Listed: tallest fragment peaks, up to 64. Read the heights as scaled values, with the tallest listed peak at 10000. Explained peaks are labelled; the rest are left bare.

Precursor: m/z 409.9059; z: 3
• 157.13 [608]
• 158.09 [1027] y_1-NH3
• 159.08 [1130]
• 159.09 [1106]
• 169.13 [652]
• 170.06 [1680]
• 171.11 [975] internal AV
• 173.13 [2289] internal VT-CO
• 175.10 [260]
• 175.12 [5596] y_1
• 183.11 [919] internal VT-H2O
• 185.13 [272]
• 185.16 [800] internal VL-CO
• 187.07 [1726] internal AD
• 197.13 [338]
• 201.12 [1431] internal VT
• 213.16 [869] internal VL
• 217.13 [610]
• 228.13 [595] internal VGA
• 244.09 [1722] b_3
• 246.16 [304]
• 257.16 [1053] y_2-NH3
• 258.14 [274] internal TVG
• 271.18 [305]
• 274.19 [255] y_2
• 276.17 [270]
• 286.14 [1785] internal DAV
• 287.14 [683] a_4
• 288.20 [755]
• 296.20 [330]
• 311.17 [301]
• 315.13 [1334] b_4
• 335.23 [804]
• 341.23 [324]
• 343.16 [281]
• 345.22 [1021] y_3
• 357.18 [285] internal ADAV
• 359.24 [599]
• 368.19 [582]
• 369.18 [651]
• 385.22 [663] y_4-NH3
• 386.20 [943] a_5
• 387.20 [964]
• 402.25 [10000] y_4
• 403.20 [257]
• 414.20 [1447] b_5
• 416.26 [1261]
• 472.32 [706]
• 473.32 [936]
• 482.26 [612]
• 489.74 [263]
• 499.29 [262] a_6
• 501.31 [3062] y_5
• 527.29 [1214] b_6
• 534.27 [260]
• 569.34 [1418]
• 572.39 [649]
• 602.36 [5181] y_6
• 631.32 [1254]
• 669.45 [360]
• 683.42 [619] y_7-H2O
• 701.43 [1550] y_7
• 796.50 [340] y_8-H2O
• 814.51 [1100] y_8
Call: GADAVLVTVGAVR [99%]
Modified residues: none
Calculated mass: 1226.6983 Da
Backbone bonds with an ion: 10 of 12
Residues whose order the peaks leave open: G1-D3

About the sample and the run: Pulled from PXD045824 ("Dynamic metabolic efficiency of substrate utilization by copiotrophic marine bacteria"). The study covers Alteromonas macleodii and Ruegeria pomeroyi DSS-3. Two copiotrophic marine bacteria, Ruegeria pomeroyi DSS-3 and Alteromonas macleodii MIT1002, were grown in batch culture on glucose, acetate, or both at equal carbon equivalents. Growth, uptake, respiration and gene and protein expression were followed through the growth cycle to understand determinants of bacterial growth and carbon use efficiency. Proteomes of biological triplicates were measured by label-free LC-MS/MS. Sample conditions: strain: DSS-3; material: cells; medium: acetate. The enzyme used for digestion was trypsin. Measured on Orbitrap Fusion.